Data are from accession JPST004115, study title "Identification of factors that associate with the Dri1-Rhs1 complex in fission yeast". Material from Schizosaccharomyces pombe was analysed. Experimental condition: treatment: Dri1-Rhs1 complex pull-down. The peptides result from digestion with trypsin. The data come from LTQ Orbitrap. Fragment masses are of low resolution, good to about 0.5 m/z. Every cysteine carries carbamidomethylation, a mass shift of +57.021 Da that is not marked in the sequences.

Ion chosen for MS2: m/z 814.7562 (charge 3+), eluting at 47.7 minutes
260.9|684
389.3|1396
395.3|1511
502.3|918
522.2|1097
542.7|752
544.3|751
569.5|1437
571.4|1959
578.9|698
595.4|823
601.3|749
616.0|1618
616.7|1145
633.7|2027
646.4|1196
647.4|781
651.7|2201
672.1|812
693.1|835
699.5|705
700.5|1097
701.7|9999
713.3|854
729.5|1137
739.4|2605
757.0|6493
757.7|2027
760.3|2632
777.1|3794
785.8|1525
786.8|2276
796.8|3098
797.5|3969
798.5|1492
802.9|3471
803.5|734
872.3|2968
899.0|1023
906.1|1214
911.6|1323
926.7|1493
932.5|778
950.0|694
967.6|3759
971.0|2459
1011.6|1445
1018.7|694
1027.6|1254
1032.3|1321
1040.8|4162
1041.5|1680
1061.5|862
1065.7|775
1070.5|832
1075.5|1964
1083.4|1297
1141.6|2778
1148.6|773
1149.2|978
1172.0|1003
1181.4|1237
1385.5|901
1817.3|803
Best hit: FHVDFPEPNFATPEQLALLEK (very likely)
Calculated monoisotopic mass: 2441.2267 Da; Precursor mass error: +8.2 ppm; Backbone bonds with an ion: 8 of 20; Taxon: Schizosaccharomyces pombe
Ions assigned: 389.3 is y3; 502.3 is y4; 542.7 is b9^2+; 571.4 is y10^2+; 616.0 is b10^2+; 646.4 is b5; 651.7 is b11^2+; 701.7 is b12^2+; 777.1 is y14-H2O^2+; 785.8 is y14^2+; 797.5 is y7-NH3; 798.5 is y7-NH3 iso1; 872.3 is b7; 899.0 is y16^2+; 971.0 is b17^2+; 1018.7 is b18-H2O^2+; 1027.6 is b18^2+; 1040.8 is y9; 1075.5 is b19-NH3^2+ or b19-H2O^2+; 1083.4 is b9; 1141.6 is y10